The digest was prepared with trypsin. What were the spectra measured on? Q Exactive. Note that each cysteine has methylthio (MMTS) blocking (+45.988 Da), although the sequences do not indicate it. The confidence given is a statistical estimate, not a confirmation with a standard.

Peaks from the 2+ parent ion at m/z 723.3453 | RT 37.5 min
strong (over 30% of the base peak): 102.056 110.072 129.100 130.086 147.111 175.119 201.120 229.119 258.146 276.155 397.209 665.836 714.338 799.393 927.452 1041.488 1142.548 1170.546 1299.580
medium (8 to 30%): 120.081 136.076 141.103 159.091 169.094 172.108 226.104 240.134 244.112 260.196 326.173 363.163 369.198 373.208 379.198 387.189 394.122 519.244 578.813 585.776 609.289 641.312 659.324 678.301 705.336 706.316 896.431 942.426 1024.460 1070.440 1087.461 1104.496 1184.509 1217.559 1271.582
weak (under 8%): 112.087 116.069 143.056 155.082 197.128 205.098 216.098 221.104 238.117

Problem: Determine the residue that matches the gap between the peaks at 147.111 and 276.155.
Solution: The observed gap, 129.044, agrees with the residue mass of glutamate (E), 129.043.

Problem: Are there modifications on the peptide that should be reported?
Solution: No, there is none to report.

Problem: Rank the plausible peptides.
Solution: DLLGRDEQNEEK
How sure: 99%

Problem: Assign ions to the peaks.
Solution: E immonium at 102.056, R-NH3 immonium at 112.087, y1-NH3 at 130.086, y1 at 147.111, a2 at 201.120, b2 at 229.119, y2-H2O at 258.146, y2 at 276.155, y3-H2O at 387.189, y4 at 519.244, b10++ at 585.776, y10++ at 609.289, y11++ at 665.836, parent-H2O++ at 714.338, b7 at 799.393, b8 at 927.452, b9-NH3 at 1024.460, b9 at 1041.488, y9-NH3 at 1087.461, y9 at 1104.496, a10 at 1142.548, b10 at 1170.546, y10 at 1217.559, a11 at 1271.582, b11 at 1299.580

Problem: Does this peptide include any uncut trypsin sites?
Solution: Uncut after R5; total 1.